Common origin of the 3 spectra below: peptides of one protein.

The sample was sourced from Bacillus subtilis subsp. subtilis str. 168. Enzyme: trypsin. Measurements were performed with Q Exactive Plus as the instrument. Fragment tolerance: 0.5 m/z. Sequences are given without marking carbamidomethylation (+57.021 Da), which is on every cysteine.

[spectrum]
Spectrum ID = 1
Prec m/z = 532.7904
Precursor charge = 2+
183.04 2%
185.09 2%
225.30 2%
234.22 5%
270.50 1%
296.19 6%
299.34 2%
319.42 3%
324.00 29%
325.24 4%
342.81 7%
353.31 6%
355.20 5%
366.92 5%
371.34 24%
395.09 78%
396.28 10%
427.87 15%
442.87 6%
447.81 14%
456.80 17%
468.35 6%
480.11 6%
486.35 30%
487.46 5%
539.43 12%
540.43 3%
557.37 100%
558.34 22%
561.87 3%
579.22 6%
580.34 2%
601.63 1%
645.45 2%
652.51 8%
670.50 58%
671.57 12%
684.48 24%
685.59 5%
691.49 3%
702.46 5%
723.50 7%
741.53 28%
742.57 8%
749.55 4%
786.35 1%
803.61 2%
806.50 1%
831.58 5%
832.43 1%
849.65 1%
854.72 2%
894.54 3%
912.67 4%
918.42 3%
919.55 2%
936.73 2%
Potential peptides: {"[Gln->pyro-Glu]-QVIALADHSK": 0.99}
Fragment assignments: 234.22 = y(2) +SK, 371.34 = y(3) +H, 486.35 = y(4) +D, 557.37 = y(5) +A, 670.50 = y(6) +L, 741.53 = y(7) +A, 427.87 = y(8)++ +I, 324.00 = b(3) +[Gln->pyro-Glu]-QVI, 395.09 = b(4) +A, 831.58 = b(8), 918.42 = b(9) +S, 353.31 = y(3)-H2O, 539.43 = y(5)-H2O, 652.51 = y(6)-H2O, 723.50 = y(7)-H2O, 296.19 = a(3), 396.28 = b(4) M+1, 487.46 = y(4) M+1, 558.34 = y(5) M+1, 671.57 = y(6) M+1, 742.57 = y(7) M+1, 832.43 = b(8) M+1, 919.55 = b(9) M+1

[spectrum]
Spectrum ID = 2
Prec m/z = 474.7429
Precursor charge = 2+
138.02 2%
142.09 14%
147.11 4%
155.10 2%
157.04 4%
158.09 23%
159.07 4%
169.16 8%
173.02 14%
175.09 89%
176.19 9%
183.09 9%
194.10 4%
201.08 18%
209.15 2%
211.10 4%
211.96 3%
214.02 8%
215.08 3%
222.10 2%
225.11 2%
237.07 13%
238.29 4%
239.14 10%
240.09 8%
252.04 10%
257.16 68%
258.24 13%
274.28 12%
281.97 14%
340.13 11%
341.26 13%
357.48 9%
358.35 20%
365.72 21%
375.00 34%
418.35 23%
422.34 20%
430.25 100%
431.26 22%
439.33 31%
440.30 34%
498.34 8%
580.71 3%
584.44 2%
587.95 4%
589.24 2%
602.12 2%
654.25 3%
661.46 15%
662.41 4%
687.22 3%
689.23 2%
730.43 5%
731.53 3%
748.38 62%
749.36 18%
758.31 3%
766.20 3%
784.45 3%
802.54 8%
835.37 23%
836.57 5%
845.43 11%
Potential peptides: {"LSSYHVDK": 0.99}
Fragment assignments: 147.11 = y(1) +K, 498.34 = y(4) +HVD, 661.46 = y(5) +Y, 748.38 = y(6) +S, 375.00 = y(6)++, 835.37 = y(7) +S, 418.35 = y(7)++, 201.08 = b(2) +LS, 687.22 = b(6), 802.54 = b(7) +D, 730.43 = y(6)-H2O, 183.09 = b(2)-H2O, 784.45 = b(7)-H2O, 173.02 = a(2), 662.41 = y(5) M+1, 731.53 = y(6)-H2O M+1, 749.36 = y(6) M+1, 836.57 = y(7) M+1

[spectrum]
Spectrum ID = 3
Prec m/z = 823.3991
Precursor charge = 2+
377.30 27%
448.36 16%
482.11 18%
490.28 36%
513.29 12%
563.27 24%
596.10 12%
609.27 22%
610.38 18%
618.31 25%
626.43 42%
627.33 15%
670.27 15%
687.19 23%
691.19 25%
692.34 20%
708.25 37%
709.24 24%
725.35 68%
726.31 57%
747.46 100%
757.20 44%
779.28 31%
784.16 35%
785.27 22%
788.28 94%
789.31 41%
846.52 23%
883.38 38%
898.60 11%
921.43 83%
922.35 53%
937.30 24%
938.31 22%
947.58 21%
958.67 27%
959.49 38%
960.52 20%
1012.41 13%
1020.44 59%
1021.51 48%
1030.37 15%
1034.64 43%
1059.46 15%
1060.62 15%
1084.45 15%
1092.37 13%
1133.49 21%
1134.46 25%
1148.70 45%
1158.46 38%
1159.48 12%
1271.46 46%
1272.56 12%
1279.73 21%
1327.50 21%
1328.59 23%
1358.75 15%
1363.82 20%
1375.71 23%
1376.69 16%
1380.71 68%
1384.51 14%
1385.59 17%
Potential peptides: {"NGVELLVTEQDEGKD": 0.99}
Fragment assignments: 448.36 = y(4), 563.27 = y(5) +D, 691.19 = y(6) +Q, 921.43 = y(8) +TE, 1020.44 = y(9) +V, 1133.49 = y(10) +L, 1375.71 = y(12) +EL, 513.29 = b(5), 626.43 = b(6) +L, 725.35 = b(7) +V, 1327.50 = b(12), 1384.51 = b(13) +G, 609.27 = b(6)-NH3, 627.33 = b(6) M+1, 922.35 = y(8) M+1, 1021.51 = y(9) M+1, 1376.69 = y(12) M+1

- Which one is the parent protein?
  HTH-type transcriptional repressor GlcR (glcR, P94591).

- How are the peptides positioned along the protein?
  LSSYHVDK (160-167), QVIALADHSK (200-209), NGVELLVTEQDEGKD (244-258).

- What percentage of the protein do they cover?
  13% of the protein: 33 of 258 residues.